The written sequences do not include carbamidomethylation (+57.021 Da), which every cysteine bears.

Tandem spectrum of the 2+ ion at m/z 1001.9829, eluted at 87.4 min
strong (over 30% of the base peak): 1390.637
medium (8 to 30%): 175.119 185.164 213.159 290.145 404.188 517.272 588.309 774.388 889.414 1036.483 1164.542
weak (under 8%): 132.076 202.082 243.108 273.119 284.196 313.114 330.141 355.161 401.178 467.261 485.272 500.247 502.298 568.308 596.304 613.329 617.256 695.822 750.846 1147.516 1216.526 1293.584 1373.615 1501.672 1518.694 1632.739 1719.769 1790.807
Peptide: VLASNQPEQFDWAINDR
Confidence: 99%
Theoretical neutral mass: 2001.9545 Da
Error: -1.6 ppm
Intensity explained: 96%
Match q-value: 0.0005
Measured neutral mass: 2001.951 Da
Assigned peaks:
175.119	y1
185.164	a2
202.082	SN internal
213.159	b2
243.108	NQ internal
273.119	y2-NH3
284.196	b3
290.145	y2
330.141	SNQ internal
355.161	QPE internal
401.178	ASNQ internal
404.188	y3
467.261	b5-H2O
485.272	b5
500.247	y4-NH3
517.272	y4
588.309	y5
596.304	b6-NH3
613.329	b6
617.256	PEQFD internal
695.822	y11++
750.846	y12-H2O++
774.388	y6
889.414	y7
1036.483	y8
1147.516	y9-NH3
1164.542	y9
1293.584	y10
1373.615	y11-NH3
1390.637	y11
1501.672	y12-NH3
1518.694	y12
1632.739	y13
1719.769	y14
1790.807	y15

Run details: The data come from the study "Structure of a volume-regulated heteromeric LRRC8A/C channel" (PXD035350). The study's record names Homo sapiens and Mus musculus. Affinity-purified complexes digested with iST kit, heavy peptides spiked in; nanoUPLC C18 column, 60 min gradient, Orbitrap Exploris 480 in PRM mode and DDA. Enzyme used for proteolysis: trypsin. Spectra from Orbitrap Exploris 480.